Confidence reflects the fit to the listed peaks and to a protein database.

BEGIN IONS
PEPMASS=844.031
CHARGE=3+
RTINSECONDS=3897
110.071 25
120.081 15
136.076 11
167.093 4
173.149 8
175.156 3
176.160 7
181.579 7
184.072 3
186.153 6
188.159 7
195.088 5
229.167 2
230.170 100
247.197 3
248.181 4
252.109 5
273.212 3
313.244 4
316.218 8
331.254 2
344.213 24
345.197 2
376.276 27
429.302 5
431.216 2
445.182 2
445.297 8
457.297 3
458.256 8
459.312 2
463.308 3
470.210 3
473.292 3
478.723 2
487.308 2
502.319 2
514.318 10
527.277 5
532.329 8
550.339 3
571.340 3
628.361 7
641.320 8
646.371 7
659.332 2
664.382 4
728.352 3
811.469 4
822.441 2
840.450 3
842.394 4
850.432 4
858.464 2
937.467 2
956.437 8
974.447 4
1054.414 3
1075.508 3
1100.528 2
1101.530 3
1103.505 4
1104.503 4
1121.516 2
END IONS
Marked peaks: y1 = 376.276 | y2 = 463.308 | y3 = 550.339 | y4 = 664.382 | y6 = 858.464 | b1 = 344.213 | b2 = 458.256 | b4 = 659.332 | b7 = 1054.414 | y2-18 = 445.297 | y3-18 = 532.329 | y4-18 = 646.371 | y6-18 = 840.450 | b3-18 = 527.277 | b4-18 = 641.320 | b5-98 = 728.352 | b6-98 = 842.394 | b7-98 = 956.437 | b8-98 = 1103.505 | a1 = 316.218 | int(GH-28) = 167.093 | int(GH) = 195.088 | int(HN) = 252.109 | immonium H = 110.071 | immonium F = 120.081 | immonium Y = 136.076 | tag ion = 230.170 | b8-98 iso1 = 1104.503
Peptide candidates:
- [TMT6plex]-NNSNS[Phospho]NNFIY[Phospho]DGHNSSK[TMT6plex] - 60%
- [TMT6plex]-NNS[Phospho]NSNNFIY[Phospho]DGHNSSK[TMT6plex] - 35%
Protein: non-specific serine/threonine protein kinase (PF3D7_0302100, O77306) | Residues: 878-894 | Taxon: Plasmodium falciparum | Precursor neutral mass: 2529.071 Da

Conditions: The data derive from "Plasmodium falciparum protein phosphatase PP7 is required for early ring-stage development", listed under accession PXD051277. Sample origin: Plasmodium falciparum 3D7. Sample conditions: strain: 3D7 DiCre PP7-HA:loxP; material: schizonts (saponin-lysed parasite pellet); medium: RPMI 1640 with Albumax II in human erythrocytes; extract: SMOAC phosphopeptide enrichment, basic reversed-phase fractionation; tmt channels: vehicle (DMSO) vs rapamycin-induced PP7 disruption, 5 each; fraction: fraction 4. Peptides were produced with trypsin as the protease. Spectra were acquired by HCD fragmentation; the instrument was Orbitrap Eclipse.